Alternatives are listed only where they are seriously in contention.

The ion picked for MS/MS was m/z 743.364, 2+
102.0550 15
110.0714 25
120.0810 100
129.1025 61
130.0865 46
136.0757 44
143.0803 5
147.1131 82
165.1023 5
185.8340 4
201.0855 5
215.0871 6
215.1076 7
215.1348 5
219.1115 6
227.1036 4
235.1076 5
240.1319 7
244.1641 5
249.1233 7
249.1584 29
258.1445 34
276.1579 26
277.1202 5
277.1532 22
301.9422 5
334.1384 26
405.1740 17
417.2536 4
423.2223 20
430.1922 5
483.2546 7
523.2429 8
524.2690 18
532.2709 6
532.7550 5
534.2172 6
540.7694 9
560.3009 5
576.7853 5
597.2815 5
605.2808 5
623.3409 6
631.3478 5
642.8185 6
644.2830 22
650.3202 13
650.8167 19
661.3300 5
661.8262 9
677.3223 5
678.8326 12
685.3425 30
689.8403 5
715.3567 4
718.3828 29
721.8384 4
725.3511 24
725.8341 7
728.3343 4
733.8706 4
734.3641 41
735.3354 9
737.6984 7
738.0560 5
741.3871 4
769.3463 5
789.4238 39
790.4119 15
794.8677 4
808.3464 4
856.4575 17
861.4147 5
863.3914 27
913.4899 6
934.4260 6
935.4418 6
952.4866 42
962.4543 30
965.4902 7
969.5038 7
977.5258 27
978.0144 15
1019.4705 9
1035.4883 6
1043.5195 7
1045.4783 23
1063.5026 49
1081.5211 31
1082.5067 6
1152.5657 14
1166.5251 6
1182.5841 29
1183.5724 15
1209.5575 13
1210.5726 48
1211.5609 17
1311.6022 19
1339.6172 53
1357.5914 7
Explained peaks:
ion	m/z
y1 +K	147.11
y2 +E	276.16
y3 +F	423.22
y4 +T	524.27
y5 +V	623.34
y8 +RGE	965.49
y8^2+	483.25
y9^2+ +D	540.77
y10 +E	1209.56
y10^2+	605.28
y11^2+ +L	661.83
b2 +YL	277.15
b5 +EDR	677.32
b7 +GE	863.39
b8 +V	962.45
b9 +T	1063.50
b10 +F	1210.57
b11 +E	1339.62
y1-H2O	129.10
y1-NH3	130.09
y2-H2O	258.14
b9-H2O	1045.48
b9-H2O^2+	523.24
b10-NH3^2+	597.28
a2	249.16
parent-H2O^2+	734.36
int(TF)	249.12
imm. E	102.06
imm. F	120.08
imm. Y	136.08
What it could be:
1. YLEDRGEVTFEK: 99%
Molecular formula: C66H100N16O23; Calculated mass: 1484.7147 Da; Intensity explained: 53%; Bonds covered: 10 of 11

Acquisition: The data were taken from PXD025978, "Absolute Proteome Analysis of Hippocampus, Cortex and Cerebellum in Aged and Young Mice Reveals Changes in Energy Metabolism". Taxonomy: Mus musculus. Conditions of this sample: strain: C57BL/10J; extract: SDS lysate, MED FASP LysC and trypsin digest. The protease here was trypsin. MS instrument: Q Exactive HF | fragmentation: HCD.